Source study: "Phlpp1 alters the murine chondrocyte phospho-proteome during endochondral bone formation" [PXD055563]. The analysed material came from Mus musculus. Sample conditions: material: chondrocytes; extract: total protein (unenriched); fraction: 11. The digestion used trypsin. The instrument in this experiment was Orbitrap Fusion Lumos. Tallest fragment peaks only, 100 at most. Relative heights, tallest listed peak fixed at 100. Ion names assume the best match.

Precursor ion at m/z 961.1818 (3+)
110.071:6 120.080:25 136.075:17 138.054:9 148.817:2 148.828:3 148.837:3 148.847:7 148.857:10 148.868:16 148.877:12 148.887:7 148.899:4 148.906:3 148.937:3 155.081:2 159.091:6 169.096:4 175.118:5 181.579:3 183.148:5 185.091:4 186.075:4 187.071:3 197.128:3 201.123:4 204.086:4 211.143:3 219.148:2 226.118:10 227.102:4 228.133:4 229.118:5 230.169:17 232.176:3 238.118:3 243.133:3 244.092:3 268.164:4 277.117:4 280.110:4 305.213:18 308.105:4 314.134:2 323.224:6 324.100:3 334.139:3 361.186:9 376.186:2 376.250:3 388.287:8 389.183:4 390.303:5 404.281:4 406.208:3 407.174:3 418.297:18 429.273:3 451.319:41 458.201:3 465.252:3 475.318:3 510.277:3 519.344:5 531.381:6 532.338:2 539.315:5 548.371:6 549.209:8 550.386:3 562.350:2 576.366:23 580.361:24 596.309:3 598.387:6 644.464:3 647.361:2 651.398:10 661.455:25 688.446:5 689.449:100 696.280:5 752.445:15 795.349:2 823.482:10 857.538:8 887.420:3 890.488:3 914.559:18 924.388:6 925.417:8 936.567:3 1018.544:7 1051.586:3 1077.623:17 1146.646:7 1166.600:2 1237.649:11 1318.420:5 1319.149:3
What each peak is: y1 +K(tmtpro) 451.319; y2 +E 580.361; y3 +A 651.398; y4 +T 752.445; y5 +A 823.482; y6 +L 936.567; y7 +D 1051.586; b1 +(tmtpro)-L 418.297; b2 +T 519.344; b3 +G 576.366; b4 +I 689.449; b6 +PA 857.538; b7 +G 914.559; b8 +Y 1077.623; b9 +C(cam) 1237.649; y2-H2O 562.350; a1 390.303; a3 548.371; a4 661.455; internal PA 169.096; internal IP-CO 183.148; internal AD 187.071; internal VE-CO 201.123; internal IP 211.143; internal PAG 226.118; internal VE 229.118; internal GIP 268.164; internal EF 277.117; internal C(cam)F-CO 280.110; internal C(cam)F 308.105; internal YC(cam) 324.100; internal FAD 334.139; internal FVE 376.186; internal PAGY 389.183; internal C(cam)FV 407.174; internal PAGYC(cam) 549.209; internal PAGYC(cam)F 696.280; imm. F 120.080; imm. Y 136.075; cleaved tag 305.213
Sequence: (tmtpro)-LTGIPAGYC(cam)FVEFADLATAEK(tmtpro), firm
Modifications: a TMTpro tag on the N-terminus, carbamidomethylation on C9 and a TMTpro tag on K21
Molecular formula: C120[13C]14H207N25[15N]4O38S
Monoisotopic mass: 2880.5229 Da
Bond coverage: 15 of 20
Organism: Mus musculus
Measured neutral mass: 2880.524 Da